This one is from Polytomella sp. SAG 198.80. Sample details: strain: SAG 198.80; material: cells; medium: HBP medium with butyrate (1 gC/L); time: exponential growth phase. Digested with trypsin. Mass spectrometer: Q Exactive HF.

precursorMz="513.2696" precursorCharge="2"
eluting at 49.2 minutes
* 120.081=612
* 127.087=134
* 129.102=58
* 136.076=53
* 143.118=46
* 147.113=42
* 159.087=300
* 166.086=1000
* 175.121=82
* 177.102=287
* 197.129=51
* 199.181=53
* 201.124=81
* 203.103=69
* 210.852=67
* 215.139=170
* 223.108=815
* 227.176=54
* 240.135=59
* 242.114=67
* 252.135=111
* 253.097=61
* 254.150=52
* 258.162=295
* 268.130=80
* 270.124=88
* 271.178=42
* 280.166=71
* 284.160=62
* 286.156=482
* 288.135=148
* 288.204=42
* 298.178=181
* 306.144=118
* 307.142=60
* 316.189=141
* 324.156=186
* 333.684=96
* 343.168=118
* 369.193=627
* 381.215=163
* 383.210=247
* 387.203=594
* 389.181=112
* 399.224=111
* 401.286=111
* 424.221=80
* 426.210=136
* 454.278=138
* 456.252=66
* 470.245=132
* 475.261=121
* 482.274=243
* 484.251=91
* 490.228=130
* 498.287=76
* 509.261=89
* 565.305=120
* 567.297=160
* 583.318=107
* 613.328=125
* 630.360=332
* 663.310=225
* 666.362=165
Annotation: y1 = 166.09, y2 = 223.11, b3-H2O = 369.19, Imm-F = 120.08, b3 = 387.20, b2 = 286.16, a2 = 258.16, b4-H2O = 482.27, y3 = 324.16, internal-TIT-H2O = 298.18, internal-TI = 215.14, internal-WT = 288.14, internal-TIT = 316.19, y3-H2O = 306.14, internal-WT-H2O = 270.12, internal-TT = 203.10, internal-TI-H2O = 197.13
Potential peptides:
- VWTITTTGF	near certain
Elemental formula: C49H72N10O14; Monoisotopic mass: 1024.5229 Da; Bonds covered: 5 of 8; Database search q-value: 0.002; From protein: Guanine nucleotide-binding protein subunit beta-like protein (PPAR00522_LOCUS1000, A0A7S0UK89)